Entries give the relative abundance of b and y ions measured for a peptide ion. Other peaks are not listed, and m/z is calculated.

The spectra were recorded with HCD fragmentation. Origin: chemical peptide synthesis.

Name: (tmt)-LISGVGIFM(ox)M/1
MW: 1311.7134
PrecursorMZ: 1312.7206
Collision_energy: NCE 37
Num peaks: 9
297.094 8 y2
343.254 82 b1
456.338 46 b2
543.370 26 b3
600.392 67 b4
699.460 43 b5
756.482 100 b6
869.566 41 b7
1016.634 21 b8

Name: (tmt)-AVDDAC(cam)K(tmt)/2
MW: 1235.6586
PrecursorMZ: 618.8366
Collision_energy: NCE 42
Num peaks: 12
301.207 94 b1
376.276 52 y1
400.276 31 b2
515.303 66 b3
536.306 20 y2
607.344 87 y3
630.330 100 b4
701.367 29 b5
722.370 62 y4
837.397 34 y5
861.397 16 b6
936.466 35 y6

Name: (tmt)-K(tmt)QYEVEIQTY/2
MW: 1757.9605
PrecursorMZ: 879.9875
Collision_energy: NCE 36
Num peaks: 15
182.081 7 y1
283.129 4 y2
553.834 26 b5^2
587.428 6 b1
618.355 100 b6^2
674.897 18 b7^2
715.487 4 b2
738.927 13 b8^2
789.451 1 b9^2
878.550 3 b3
1007.593 14 b4
1106.661 7 b5
1235.704 20 b6
1348.788 4 b7
1476.846 1 b8

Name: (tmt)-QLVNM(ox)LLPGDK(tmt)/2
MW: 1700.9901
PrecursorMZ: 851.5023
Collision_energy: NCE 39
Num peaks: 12
358.229 61 b1
376.276 60 y1
471.313 47 b2
548.324 5 y3
570.381 28 b3
645.377 100 y4
684.424 26 b4
758.461 15 y5
831.460 6 b5
871.545 5 y6
944.544 5 b6
1057.628 3 b7

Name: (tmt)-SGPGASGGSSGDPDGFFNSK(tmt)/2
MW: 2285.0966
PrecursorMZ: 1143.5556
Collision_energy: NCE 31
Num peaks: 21
317.202 6 b1
374.224 6 b2
376.276 6 y1
463.308 11 y2
528.298 3 b4
577.351 7 y3
599.335 7 b5
686.367 6 b6
724.419 6 y4
887.442 3 b9
928.509 52 y6
956.947 6 y18^2
974.474 2 b10
985.458 8 y19^2
1140.589 90 y8
1146.522 100 b12
1358.602 35 b14
1562.692 2 b16
1600.744 2 y14
1687.776 3 y15
1823.803 2 b18

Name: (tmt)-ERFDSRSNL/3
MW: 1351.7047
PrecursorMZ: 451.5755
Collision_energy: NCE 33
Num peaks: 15
132.102 11 y1
246.145 2 y2
258.161 27 b2^2
331.695 3 b3^2
359.213 9 b1
389.208 100 b4^2
432.724 7 b5^2
489.278 3 y4
497.757 7 y8^2
510.775 2 b6^2
554.291 4 b7^2
576.310 36 y5
611.312 1 b8^2
691.337 6 y6
838.405 4 y7

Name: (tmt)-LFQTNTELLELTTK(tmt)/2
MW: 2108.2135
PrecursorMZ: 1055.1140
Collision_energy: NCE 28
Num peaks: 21
343.254 100 b1
376.276 73 y1
477.323 66 y2
490.323 64 b2
578.371 80 y3
618.381 66 b3
691.455 73 y4
719.429 46 b4
820.498 59 y5
833.472 31 b5
933.582 47 y6
1063.562 59 b7
1175.708 32 y8
1176.646 56 b8
1276.756 30 y9
1289.730 47 b9
1390.799 41 y10
1418.773 53 b10
1491.847 43 y11
1531.857 30 b11
1766.974 24 y13

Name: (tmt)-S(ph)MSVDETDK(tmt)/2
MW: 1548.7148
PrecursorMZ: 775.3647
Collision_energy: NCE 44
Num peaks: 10
376.276 100 y1
397.169 14 b1
491.303 15 y2
592.350 18 y3
721.393 17 y4
829.336 1 b5
836.420 10 y5
935.488 3 y6
1022.520 5 y7
1153.561 1 y8